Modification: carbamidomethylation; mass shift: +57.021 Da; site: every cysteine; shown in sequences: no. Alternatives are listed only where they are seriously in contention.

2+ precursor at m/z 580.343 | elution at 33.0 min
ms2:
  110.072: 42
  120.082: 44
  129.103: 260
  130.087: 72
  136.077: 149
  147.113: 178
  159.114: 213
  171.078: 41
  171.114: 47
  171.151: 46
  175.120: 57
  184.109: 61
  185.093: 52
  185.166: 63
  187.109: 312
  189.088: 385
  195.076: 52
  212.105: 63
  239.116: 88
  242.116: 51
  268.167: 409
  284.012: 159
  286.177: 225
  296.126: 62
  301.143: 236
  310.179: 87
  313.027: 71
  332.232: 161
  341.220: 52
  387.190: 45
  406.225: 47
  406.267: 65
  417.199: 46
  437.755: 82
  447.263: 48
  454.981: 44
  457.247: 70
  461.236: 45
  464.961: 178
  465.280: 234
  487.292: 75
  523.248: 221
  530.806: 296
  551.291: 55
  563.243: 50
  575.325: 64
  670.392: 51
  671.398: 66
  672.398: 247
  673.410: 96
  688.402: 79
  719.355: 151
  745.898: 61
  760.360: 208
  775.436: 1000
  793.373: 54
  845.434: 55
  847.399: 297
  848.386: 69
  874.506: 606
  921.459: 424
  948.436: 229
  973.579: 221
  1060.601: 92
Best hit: VSVVSLQDGKK
Confidence: 0.99
Chemical formula: C50H90N14O17
Intensity explained: 47%
Backbone bonds with an ion: 9 of 10
From protein: Metal cation symporter ZIP8 (SLC39A8, Q9C0K1)
Residues: 274-284
Order taken from the database: G9-K10
Peak labels:
- 129.103: y1-H2O
- 130.087: y1-NH3
- 147.113: y1
- 159.114: a2
- 187.109: b2
- 268.167: b3-H2O
- 286.177: b3
- 332.232: y3
- 437.755: y8++
- 447.263: y4
- 487.292: y9++
- 530.806: y10++
- 575.325: y5
- 670.392: y6-H2O
- 688.402: y6
- 775.436: y7
- 874.506: y8
- 973.579: y9
- 1060.601: y10

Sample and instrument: This sample is of Homo sapiens origin. Fragmentation technique: HCD.